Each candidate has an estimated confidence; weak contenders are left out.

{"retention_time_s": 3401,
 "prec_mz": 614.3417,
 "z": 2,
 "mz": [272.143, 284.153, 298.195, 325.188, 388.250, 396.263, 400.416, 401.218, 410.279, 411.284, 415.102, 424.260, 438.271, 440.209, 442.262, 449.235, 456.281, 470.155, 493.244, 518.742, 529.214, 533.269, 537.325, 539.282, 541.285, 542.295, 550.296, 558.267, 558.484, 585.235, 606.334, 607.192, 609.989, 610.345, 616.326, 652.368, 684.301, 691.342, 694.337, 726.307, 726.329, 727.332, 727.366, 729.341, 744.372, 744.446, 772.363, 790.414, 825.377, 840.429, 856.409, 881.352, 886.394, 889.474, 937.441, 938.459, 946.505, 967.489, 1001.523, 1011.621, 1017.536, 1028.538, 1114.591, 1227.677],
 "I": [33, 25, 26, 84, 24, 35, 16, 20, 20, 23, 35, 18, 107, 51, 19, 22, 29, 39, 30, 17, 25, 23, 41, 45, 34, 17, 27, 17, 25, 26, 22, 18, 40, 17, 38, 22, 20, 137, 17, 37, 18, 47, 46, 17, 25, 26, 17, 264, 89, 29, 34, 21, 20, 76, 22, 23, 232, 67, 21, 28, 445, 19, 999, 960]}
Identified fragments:
- 325.188: internal PAGV
- 388.250: y3
- 410.279: a5
- 438.271: b5
- 539.282: internal PAGVVD
- 652.368: b7
- 691.342: y6
- 790.414: y7
- 840.429: b9
- 889.474: y8
- 946.505: y9
- 1017.536: y10
- 1114.591: y11
- 1227.677: p
Top candidate: IPAGVVDGMQLK (prob. 99%)
PTMs: none
Precursor mass error: -0.4 ppm
Bond coverage: 8 of 11
Source protein: Chaperone protein DnaJ (dnaJ, A0A1M5JP39)
Precursor neutral mass: 1226.669 Da
Stretches of unproven order: G8-M9, Q10-K12

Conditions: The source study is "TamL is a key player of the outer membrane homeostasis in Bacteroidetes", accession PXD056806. Sample: Flavobacterium johnsoniae. Enzyme used for proteolysis: trypsin. MS instrument: timsTOF Pro.